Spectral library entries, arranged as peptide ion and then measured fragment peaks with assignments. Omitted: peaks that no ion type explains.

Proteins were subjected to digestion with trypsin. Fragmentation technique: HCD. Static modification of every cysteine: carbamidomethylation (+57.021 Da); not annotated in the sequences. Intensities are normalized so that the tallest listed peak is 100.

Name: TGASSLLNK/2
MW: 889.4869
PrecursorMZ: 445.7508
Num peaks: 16
129.103 53 y1-H2O
130.087 24 y1-NH3
131.082 38 a2
147.113 29 y1
159.077 100 b2
230.114 19 b3
244.129 16 y2-NH3
261.156 46 y2
270.145 15 int(SSL-H2O)
288.155 11 int(SSL)
374.240 29 y3
487.324 11 y4
574.357 22 y5
661.388 48 y6
732.423 34 y7
789.448 39 y8
Chance of being right: 99%

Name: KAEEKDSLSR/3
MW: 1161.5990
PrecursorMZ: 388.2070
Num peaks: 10
175.119 69 y1
262.151 36 y2
375.237 14 y3
408.716 12 y7-H2O^2
444.258 12 y4-H2O
462.267 100 y4
473.232 17 y8-H2O^2
577.295 69 y5
705.393 20 y6
834.433 15 y7
Chance of being right: 99%

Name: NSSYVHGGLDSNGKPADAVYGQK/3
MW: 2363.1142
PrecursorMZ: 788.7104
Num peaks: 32
110.072 9 imm(H)
129.102 45 y1-H2O
136.076 9 imm(Y)
147.113 9 y1
174.088 12 a2
186.124 15 int(GK)
202.082 22 b2
271.104 11 b3-H2O
284.124 4 int(PAD)
289.114 4 b3
332.192 13 y3
355.161 9 int(PADA)
434.167 14 b4-H2O
452.177 7 b4
454.228 7 int(PADAV)
474.743 7 y9^2
495.257 22 y4
551.245 4 b5
617.297 4 int(PADAVY)
665.361 16 y6
688.306 8 b6
780.387 7 y7
838.915 13 y17^2
839.418 16 y17^2+i
851.422 8 y8
907.446 23 y18^2
915.426 4 b9
948.478 100 y9
956.979 4 y19^2
1030.451 13 b10
1271.537 7 b13-NH3
1288.556 9 b13
Chance of being right: 99%